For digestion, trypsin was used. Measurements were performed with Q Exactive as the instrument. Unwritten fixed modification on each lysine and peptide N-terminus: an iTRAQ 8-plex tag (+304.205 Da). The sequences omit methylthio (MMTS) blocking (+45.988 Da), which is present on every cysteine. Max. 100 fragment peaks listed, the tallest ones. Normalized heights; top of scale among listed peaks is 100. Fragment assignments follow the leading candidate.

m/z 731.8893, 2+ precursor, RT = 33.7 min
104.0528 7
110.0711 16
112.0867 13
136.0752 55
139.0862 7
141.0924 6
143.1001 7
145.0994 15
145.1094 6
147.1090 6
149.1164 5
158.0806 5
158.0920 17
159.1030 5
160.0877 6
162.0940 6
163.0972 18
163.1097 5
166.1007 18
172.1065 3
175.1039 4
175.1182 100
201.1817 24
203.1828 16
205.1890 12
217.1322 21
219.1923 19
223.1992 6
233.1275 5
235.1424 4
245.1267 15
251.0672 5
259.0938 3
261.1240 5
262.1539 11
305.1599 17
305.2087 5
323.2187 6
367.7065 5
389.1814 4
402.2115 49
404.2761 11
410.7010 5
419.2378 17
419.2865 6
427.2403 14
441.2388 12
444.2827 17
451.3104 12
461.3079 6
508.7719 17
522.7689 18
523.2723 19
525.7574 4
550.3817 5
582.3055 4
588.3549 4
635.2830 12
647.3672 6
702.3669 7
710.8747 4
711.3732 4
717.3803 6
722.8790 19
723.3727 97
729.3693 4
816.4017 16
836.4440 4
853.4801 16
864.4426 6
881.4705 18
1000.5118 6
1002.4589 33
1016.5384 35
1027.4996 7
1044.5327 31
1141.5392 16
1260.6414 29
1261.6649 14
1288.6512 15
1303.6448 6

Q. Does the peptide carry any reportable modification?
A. Modifications to report: none.

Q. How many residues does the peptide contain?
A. Residues: 9.

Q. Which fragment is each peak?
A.
112.0867  R-NH3 immonium
136.0752  Y immonium
158.0920  y1-NH3
175.1182  y1
217.1322  int PF-CO
245.1267  int PF
305.1599  y2-NH3
305.2087  intact tag
367.7065  b4^2
402.2115  y3-NH3
419.2378  y3
441.2388  b5^2
461.3079  b1
522.7689  b6^2
523.2723  b6^2+i
582.3055  y4
647.3672  b3
717.3803  b4-NH3
722.8790  precursor-H2O^2
723.3727  precursor-NH3^2
729.3693  y5
816.4017  y6
853.4801  a5
864.4426  b5-NH3
881.4705  b5
1002.4589  y8
1016.5384  a6
1027.4996  b6-NH3
1044.5327  b6
1288.6512  b8

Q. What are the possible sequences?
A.
1. RGESFYPFR, 99%

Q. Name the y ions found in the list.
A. y1, y3, y4, y5, y6 and y8.

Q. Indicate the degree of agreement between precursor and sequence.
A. The m/z calculates to 731.8909, so the error is -2.1 ppm.

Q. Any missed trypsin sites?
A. 1 missed: after R1.